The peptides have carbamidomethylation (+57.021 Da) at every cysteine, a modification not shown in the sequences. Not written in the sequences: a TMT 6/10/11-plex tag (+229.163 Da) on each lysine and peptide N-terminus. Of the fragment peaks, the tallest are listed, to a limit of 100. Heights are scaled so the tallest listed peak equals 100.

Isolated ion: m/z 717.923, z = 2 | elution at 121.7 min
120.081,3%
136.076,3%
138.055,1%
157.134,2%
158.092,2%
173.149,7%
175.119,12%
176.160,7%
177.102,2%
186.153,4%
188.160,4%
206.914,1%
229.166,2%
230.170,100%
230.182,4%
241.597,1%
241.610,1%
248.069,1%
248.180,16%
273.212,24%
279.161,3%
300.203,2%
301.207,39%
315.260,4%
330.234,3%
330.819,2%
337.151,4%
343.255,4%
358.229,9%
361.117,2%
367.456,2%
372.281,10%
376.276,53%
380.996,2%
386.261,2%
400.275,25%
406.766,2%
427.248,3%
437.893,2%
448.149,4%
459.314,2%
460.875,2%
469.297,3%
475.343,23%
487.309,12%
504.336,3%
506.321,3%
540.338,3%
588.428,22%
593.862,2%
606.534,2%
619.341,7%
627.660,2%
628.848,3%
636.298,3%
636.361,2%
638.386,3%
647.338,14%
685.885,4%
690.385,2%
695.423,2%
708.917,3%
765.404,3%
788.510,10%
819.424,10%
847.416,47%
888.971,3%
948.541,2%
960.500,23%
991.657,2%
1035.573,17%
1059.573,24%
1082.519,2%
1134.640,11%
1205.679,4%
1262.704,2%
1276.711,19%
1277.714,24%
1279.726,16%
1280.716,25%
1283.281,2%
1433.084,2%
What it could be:
1. AVSCAEIVK [99%]
Modified residues: only the fixed ones
Calculated mass: 1433.8318 Da
Species: Homo sapiens
Observed mass: 1433.831 Da
Order taken from the database: A5-E6
Interpreted peaks: 376.276: y1+ +K; 475.343: y2+ +V; 588.428: y3+ +I; 788.510: y5+ +AE; 948.541: y6+ +C; 1035.573: y7+ +S; 1134.640: y8+ +V; 301.207: b1+ +A; 400.275: b2+ +V; 487.309: b3+ +S; 647.338: b4+ +C; 847.416: b6+ +AE; 960.500: b7+ +I; 1059.573: b8+ +V; 469.297: b3-H2O+; 273.212: a1+; 372.281: a2+; 459.314: a3+; 619.341: a4+; 819.424: a6+; 708.917: precursor-H2O++; 248.069: int. SC; 361.117: int. CAE; 448.149: int. SCAE; 230.170: whole tag

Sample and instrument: This sample is of Homo sapiens origin. The digest was prepared with trypsin. Fragmentation was carried out by HCD, with Q Exactive as the instrument.